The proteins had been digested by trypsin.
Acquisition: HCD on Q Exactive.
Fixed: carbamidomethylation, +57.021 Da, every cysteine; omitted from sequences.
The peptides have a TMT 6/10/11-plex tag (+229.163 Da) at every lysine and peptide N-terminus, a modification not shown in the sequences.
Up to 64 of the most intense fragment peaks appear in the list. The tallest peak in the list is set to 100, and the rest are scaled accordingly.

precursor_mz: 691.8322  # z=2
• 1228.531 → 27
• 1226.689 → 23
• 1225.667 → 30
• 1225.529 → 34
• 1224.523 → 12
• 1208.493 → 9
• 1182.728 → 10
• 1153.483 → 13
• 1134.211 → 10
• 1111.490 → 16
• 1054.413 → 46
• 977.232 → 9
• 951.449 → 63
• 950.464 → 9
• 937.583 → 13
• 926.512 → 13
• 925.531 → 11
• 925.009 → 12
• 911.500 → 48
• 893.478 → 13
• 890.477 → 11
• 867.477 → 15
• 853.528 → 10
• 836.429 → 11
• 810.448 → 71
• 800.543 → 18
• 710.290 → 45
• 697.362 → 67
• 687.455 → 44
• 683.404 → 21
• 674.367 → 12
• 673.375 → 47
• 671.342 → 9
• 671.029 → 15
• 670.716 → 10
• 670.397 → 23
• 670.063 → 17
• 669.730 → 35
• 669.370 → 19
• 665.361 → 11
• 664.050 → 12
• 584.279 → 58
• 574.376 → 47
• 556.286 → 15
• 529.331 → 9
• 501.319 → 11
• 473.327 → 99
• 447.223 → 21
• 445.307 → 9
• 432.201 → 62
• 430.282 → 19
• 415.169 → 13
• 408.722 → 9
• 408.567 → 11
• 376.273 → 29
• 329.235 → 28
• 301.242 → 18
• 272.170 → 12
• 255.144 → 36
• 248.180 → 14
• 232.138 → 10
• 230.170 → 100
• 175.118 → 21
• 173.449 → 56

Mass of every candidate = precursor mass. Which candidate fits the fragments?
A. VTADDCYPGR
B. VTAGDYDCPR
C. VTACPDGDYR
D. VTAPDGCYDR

Candidate B.

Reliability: secure, 99%
Annotation: 175.118 y1; 230.170 cleaved tag; 255.144 y2-NH3; 272.170 y2; 301.242 a1; 329.235 b1; 415.169 y3-NH3; 430.282 b2; 432.201 y3; 473.327 a3; 501.319 b3; 673.375 b5; 710.290 y5; 836.429 b6; 951.449 b7; 1054.413 y9; 1111.490 b8
Probably mixed in: GCHLITPK, charge 2, m/z 692.41; its peaks: 376.273 y1; 574.376 y3; 584.279 b3; 687.455 y4; 697.362 b4; 800.543 y5; 810.448 b5